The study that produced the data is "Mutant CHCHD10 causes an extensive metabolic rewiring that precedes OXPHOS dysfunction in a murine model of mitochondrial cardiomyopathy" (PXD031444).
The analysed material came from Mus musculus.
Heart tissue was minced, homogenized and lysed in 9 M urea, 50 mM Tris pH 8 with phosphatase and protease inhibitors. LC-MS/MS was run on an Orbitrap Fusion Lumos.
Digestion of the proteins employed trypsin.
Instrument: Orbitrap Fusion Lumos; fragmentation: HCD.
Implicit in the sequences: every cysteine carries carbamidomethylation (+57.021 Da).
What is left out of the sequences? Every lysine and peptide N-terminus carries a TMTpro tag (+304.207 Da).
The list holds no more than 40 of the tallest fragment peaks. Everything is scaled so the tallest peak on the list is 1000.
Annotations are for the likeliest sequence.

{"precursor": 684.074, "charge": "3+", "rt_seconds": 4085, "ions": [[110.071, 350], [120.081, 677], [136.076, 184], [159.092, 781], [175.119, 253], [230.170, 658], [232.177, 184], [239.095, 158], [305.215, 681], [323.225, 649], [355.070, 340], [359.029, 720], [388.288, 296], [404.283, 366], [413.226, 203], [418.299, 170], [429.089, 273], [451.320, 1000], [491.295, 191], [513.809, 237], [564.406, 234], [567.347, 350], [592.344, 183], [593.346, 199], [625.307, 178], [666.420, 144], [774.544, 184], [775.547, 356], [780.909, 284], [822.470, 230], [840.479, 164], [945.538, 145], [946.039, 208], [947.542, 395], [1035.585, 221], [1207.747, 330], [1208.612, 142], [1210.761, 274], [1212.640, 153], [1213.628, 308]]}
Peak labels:
| m/z | ion |
|---|---|
| 451.320 | y1 +K |
| 564.406 | y2 +I |
| 1035.585 | y6 |
| 120.081 | immonium F |
| 305.215 | tag ion |
Best hit: FKMPEMNIK
Assignment confidence: 90%
Alternative assignments: none close
PTMs: only the fixed ones
Matched intensity: 22%
Protein: AHNAK nucleoprotein (Ahnak, E9Q616)
Order not shown by the fragments: F1-M3, P4-N7